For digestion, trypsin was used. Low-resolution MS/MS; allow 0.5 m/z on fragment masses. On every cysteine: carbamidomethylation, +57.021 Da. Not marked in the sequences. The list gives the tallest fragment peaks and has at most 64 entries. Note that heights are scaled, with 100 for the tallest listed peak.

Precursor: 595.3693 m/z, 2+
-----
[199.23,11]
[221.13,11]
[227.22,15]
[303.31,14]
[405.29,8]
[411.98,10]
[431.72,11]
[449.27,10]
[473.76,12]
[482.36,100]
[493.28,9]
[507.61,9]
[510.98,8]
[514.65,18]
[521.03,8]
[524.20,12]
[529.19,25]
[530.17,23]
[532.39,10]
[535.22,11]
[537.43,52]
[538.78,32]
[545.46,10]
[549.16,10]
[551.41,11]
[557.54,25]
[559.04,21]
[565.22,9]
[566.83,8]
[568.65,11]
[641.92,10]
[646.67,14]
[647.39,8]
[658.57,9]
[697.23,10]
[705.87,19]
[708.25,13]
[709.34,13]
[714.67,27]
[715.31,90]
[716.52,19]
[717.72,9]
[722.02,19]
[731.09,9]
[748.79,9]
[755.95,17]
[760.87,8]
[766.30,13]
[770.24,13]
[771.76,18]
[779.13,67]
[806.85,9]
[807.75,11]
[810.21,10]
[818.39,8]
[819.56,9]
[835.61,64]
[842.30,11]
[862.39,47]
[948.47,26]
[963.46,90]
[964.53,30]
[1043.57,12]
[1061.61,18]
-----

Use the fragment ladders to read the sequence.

The precursor, m/z 595.3693 with charge state 2+, has neutral mass 1188.724 Da.

The y ladder begins at 19.018 (water plus a proton) and is read from the C-terminus:
y2 303.31: +284.29 = possibly F + H, or H + M(+15.99), or K/Q + R (order not shown)
y4 529.19: +225.88 = possibly E + P, or L/I + L/I (order not shown)
y(n) 715.31: +186.12 = possibly W, or A + D, or E + G, or S + V (order not shown)
y(n) 862.39: +147.08 = F
y(n) 963.46: +101.07 = T
Last y -> MH+ (whole peptide): 226.27 = possibly E + P, or L/I + L/I (order not shown)

b series | from N-terminus | start H+ (1.007):
b2 227.22: +226.21 = possibly E + P, or L/I + L/I (order not shown)
b(n) 532.39: +305.17 = a gap, left open
b(n) 1043.57: +511.18 = a gap, left open
What remains between the final b ion and the whole peptide (MH+, less water)? 128.15 = K/Q

Given the precursor mass, the b ion at 532.39 and the y ion at 715.31 break bonds that are 56.96 apart: G
Given the precursor mass, the b ion at 532.39 and the y ion at 529.19 break bonds that are 129.16 apart: E
Given the precursor mass, the b ion at 1043.57 and the y ion at 303.31 break bonds that are 156.14 apart: R

Combined: [gap 226.21]TFGE[gap 225.88]R(K/Q). These steps give only the mass of each gap.

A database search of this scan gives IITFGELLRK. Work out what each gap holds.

- II: calculated 226.168, observed 226.21
- LL: calculated 226.168, observed 225.88
Calculated mass 1188.723 Da; observed 1188.724 Da.

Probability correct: 0.99
Fragment ions: 303.31: y2, 529.19: y4, 715.31: y6, 862.39: y7, 431.72: y7++, 963.46: y8, 482.36: y8++, 538.78: y9++, 227.22: b2, 532.39: b5, 1043.57: b9, 964.53: y8 13C